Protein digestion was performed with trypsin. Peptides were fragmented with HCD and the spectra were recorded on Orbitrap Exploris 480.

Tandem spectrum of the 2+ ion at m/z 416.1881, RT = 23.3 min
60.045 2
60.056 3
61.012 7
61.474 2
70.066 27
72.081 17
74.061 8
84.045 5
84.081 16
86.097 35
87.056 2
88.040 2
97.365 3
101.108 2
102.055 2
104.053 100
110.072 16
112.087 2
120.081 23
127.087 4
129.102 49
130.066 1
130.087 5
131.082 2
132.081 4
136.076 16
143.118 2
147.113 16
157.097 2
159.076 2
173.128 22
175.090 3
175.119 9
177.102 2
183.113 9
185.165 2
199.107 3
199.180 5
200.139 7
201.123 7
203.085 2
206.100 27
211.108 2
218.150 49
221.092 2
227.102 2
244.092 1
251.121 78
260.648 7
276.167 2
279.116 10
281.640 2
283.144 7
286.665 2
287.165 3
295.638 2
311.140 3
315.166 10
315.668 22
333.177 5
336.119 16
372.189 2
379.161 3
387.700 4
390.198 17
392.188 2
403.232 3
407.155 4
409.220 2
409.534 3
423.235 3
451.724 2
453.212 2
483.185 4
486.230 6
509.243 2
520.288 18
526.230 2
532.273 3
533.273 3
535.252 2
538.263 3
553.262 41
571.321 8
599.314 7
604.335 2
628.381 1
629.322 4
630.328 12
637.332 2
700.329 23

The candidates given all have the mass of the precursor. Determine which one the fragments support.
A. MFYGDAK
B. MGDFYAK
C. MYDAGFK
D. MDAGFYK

Answer: A

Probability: 0.99
Interpreted peaks: 84.08 -> Imm-K-NH3, 88.04 -> Imm-D, 101.11 -> Imm-K, 104.05 -> Imm-M, 120.08 -> Imm-F, 129.10 -> y1-H2O, 130.09 -> y1-NH3, 136.08 -> Imm-Y, 147.11 -> y1, 200.14 -> y2-H2O, 201.12 -> y2-NH3, 218.15 -> y2, 221.09 -> internal-YG, 244.09 -> internal-GDA, 251.12 -> a2, 279.12 -> b2, 283.14 -> internal-FY-CO, 311.14 -> internal-FY, 315.17 -> y3-H2O, 333.18 -> y3, 336.12 -> internal-YGD, 372.19 -> y4-H2O, 390.20 -> y4, 407.16 -> internal-YGDA, 483.19 -> internal-FYGD, 535.25 -> y5-H2O, 553.26 -> y5, 700.33 -> y6